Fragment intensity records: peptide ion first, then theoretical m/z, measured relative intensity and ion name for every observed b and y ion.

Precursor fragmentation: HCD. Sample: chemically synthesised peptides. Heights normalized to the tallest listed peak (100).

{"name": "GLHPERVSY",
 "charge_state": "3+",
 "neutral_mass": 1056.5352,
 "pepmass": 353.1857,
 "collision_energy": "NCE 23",
 "mz_array": [154.589, 171.113, 182.081, 269.113, 308.172, 345.688, 375.693, 395.222, 438.738, 444.222, 500.764, 524.283, 653.325, 750.378],
 "intensity_array": [2, 3, 30, 9, 22, 26, 19, 20, 100, 48, 15, 3, 2, 26],
 "annotation": ["b3(2+)", "b2", "y1", "y2", "b3", "b6(2+)", "y6(2+)", "b7(2+)", "b8(2+)", "y7(2+)", "y8(2+)", "y4", "y5", "y6"]}

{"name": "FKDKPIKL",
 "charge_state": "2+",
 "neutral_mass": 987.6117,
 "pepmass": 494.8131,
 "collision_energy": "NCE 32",
 "mz_array": [132.102, 260.197, 276.171, 391.198, 421.279, 429.266, 470.334, 519.293, 598.429, 616.345, 713.456, 729.429, 841.551],
 "intensity_array": [35, 70, 39, 24, 40, 41, 61, 22, 29, 7, 100, 65, 25],
 "annotation": ["y1", "y2", "b2", "b3", "y7(2+)", "b7(2+)", "y4", "b4", "y5", "b5", "y6", "b6", "y7"]}

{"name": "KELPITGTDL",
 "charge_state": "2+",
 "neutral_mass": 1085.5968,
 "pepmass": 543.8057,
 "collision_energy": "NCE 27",
 "mz_array": [132.102, 247.129, 258.145, 341.710, 348.177, 371.229, 405.198, 420.745, 468.282, 478.258, 506.246, 581.366, 619.330, 682.413, 716.383, 739.435, 829.467, 840.483, 955.509],
 "intensity_array": [40, 68, 5, 4, 8, 93, 13, 4, 9, 4, 40, 77, 3, 54, 74, 20, 5, 43, 100],
 "annotation": ["y1", "y2", "b2", "b6(2+)", "y3", "b3", "y4", "b8(2+)", "b4", "b9(2+)", "y5", "b5", "y6", "b6", "y7", "b7", "y8", "b8", "b9"]}

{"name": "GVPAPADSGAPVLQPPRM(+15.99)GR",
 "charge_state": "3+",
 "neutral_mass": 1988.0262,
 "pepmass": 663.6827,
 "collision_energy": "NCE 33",
 "mz_array": [157.097, 175.119, 254.150, 325.187, 365.195, 583.827, 619.345, 647.856, 691.372, 695.336, 729.382, 748.886, 784.404, 832.930, 868.449, 916.975],
 "intensity_array": [4, 2, 17, 6, 4, 65, 13, 31, 59, 4, 5, 79, 52, 100, 16, 19],
 "annotation": ["b2", "y1", "b3", "b4", "y6(2+)", "y10(2+)", "y11(2+)", "y12(2+)", "y13(2+)", "b8", "y6", "y14(2+)", "y15(2+)", "y16(2+)", "y17(2+)", "y18(2+)"]}

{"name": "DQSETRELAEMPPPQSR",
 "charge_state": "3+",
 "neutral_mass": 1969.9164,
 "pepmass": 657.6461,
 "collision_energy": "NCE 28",
 "mz_array": [175.119, 244.093, 244.135, 292.661, 341.188, 423.683, 480.225, 487.262, 506.748, 515.744, 580.265, 584.315, 681.368, 756.385, 812.408, 820.907, 846.359, 864.423, 941.451, 959.443, 1012.488, 1030.480, 1159.523, 1290.563],
 "intensity_array": [3, 10, 2, 12, 61, 3, 4, 11, 4, 8, 15, 27, 100, 4, 9, 3, 4, 20, 6, 5, 3, 9, 31, 20],
 "annotation": ["y1", "b2", "y4(2+)", "y5(2+)", "y6(2+)", "b7(2+)", "b8(2+)", "y4", "y9(2+)", "b9(2+)", "b10(2+)", "y5", "y6", "y13(2+)", "y7", "y14(2+)", "b7", "y15(2+)", "y8", "b8", "y9", "b9", "b10", "b11"]}

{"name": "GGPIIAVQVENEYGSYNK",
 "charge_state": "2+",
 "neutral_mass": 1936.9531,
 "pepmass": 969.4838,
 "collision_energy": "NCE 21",
 "mz_array": [147.113, 212.103, 261.156, 325.187, 424.219, 438.271, 509.308, 511.251, 568.273, 608.377, 715.333, 731.336, 736.435, 807.394, 835.504, 860.378, 912.462, 964.546, 974.421, 1103.464, 1202.532, 1207.632, 1330.591, 1370.695, 1427.717, 1429.659, 1500.697, 1514.749, 1613.781],
 "intensity_array": [22, 12, 17, 49, 15, 65, 74, 11, 43, 85, 5, 23, 40, 8, 45, 14, 17, 23, 34, 55, 51, 14, 100, 17, 6, 66, 91, 8, 22],
 "annotation": ["y1", "b3", "y2", "b4", "y3", "b5", "b6", "y4", "y5", "b7", "y12(2+)", "y6", "b8", "y14(2+)", "b9", "y7", "y16(2+)", "b10", "y8", "y9", "y10", "b12", "y11", "b13", "b14", "y12", "y13", "b15", "y14"]}

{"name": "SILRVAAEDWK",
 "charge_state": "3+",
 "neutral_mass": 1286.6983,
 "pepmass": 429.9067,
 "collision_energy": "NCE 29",
 "mz_array": [147.113, 201.123, 235.658, 320.711, 333.192, 448.219, 470.309, 487.756, 544.298, 569.377, 577.262, 600.840, 648.299, 711.451, 719.336, 818.404, 840.494],
 "intensity_array": [30, 27, 5, 1, 83, 8, 9, 5, 100, 6, 7, 7, 10, 4, 5, 3, 2],
 "annotation": ["y1", "b2", "b4(2+)", "b6(2+)", "y2", "y3", "b4", "y8(2+)", "y9(2+)", "b5", "y4", "y10(2+)", "y5", "b7", "y6", "y7", "b8"]}